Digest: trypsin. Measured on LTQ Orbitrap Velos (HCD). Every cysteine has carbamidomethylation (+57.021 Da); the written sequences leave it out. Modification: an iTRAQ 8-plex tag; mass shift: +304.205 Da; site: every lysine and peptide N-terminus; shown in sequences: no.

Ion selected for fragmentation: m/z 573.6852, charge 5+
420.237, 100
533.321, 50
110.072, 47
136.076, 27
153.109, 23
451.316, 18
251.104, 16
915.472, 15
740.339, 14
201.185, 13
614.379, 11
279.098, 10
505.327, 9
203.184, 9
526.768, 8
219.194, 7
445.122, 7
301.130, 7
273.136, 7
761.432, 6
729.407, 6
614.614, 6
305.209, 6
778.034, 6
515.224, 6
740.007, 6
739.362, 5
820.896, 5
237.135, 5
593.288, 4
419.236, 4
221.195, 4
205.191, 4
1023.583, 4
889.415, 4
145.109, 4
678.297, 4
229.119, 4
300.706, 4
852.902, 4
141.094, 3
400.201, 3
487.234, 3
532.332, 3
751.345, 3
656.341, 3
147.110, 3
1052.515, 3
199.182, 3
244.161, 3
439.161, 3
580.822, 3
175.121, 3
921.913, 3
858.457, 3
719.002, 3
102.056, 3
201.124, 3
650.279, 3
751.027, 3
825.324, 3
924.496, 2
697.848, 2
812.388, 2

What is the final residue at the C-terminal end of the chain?
K, that is, lysine.

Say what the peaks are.
102.056 is imm(E) | 110.072 is imm(H) | 136.076 is imm(Y) | 201.124 is internal ID-28 | 229.119 is internal ID | 237.135 is internal VH | 251.104 is internal DY-28 | 273.136 is internal HY-28 | 279.098 is internal DY | 301.130 is internal HY | 305.209 is intact tag | 400.201 is internal YVH | 420.237 is b1 | 439.161 is internal HGED | 451.316 is y1 | 505.327 is a2 | 515.224 is internal DYVH | 526.768 is y6^2 | 533.321 is b2 | 580.822 is b7^2 | 614.379 is y2 | 614.614 is y12^3 | 697.848 is y9^2 | 729.407 is y3 | 740.339 is y15^3 | 751.027 is b16^3 | 761.432 is b4 | 778.034 is y16^3 | 820.896 is y11-64^2 | 852.902 is y11^2 | 858.457 is y4 | 915.472 is y5 | 924.496 is b5 | 1023.583 is b6 | 1052.515 is y6

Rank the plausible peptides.
DLIDYVHYM(ox)VENHGEDYK [firm]

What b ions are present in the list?
b1, b2, b4, b5, b6, b7 and b16.